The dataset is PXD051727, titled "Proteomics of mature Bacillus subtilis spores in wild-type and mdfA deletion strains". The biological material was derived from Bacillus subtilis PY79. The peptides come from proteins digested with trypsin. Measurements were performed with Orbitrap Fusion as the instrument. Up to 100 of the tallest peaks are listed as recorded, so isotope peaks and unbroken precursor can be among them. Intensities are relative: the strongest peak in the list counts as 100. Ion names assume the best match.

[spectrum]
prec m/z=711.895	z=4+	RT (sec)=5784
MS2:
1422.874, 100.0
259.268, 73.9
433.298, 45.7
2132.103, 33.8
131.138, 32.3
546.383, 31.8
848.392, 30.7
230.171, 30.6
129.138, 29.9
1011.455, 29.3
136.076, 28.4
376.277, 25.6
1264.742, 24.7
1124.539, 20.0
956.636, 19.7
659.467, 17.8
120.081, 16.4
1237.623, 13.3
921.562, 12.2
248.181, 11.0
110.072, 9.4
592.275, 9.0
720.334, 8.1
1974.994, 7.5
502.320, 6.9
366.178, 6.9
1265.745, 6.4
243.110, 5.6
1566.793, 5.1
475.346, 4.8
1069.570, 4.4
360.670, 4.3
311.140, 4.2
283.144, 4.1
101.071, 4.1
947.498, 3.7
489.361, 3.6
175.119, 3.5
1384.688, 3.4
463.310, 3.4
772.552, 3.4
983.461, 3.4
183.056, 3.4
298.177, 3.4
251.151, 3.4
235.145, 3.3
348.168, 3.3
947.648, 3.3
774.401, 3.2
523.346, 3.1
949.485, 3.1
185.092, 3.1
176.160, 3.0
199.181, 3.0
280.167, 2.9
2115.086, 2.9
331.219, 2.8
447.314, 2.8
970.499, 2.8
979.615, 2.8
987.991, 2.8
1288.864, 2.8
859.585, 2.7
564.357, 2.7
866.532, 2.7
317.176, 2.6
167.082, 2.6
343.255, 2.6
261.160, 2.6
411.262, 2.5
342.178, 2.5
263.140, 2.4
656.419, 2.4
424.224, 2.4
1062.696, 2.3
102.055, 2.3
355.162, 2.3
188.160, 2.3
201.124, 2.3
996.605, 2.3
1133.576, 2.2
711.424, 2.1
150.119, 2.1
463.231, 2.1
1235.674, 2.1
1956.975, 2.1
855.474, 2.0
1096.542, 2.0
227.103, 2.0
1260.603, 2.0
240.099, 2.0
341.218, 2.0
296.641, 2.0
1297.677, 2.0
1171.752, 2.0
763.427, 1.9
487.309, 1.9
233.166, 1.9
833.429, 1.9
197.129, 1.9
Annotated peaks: 376.28 (y1 +K[TMT6plex]) | 433.30 (y2 +G) | 546.38 (y3 +I) | 659.47 (y4 +I) | 772.55 (y5 +I) | 859.59 (y6 +S) | 956.64 (y7 +P) | 251.15 (b2 +HL) | 366.18 (b3 +D) | 463.23 (b4 +P) | 592.28 (b5 +E) | 296.64 (b5^2) | 720.33 (b6 +Q) | 360.67 (b6^2) | 848.39 (b7 +Q) | 1011.46 (b8 +Y) | 1124.54 (b9 +L) | 1237.62 (b10 +L) | 1384.69 (b11 +F) | 348.17 (b3-H2O) | 983.46 (a8) | 1096.54 (a9) | 167.08 (int PS-H2O) | 185.09 (int PS) | 201.12 (int SI) | 227.10 (int PE) | 233.17 (int LF-CO) | 235.15 (int YV-CO) | 243.11 (int NQ) | 261.16 (int LF) | 263.14 (int YV) | 280.17 (int PSI-H2O) | 283.14 (int FY-CO) | 298.18 (int PSI) | 311.14 (int FY) | 342.18 (int VNQ) | 355.16 (int PEQ) | 411.26 (int PSII) | 424.22 (int LFY) | 101.07 (imm Q) | 102.06 (imm E) | 110.07 (imm H) | 120.08 (imm F) | 136.08 (imm Y) | 230.17 (whole tag) | 129.14 (reporter ion) | 131.14 (reporter ion)
Peptide call: HLDPEQQYLLFYVNQPSIIIGK[TMT6plex], probability 99%
Chemical formula: C131[13C]4H207N30[15N]O36
Backbone bonds with an ion: 17 of 21
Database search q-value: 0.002
From protein: Lipoate-protein ligase LplJ (lplJ, O07608)
Organism: Bacillus subtilis
Measured neutral mass: 2843.551 Da
Order not fixed by the main ion series: H1-L2, Y12-Q15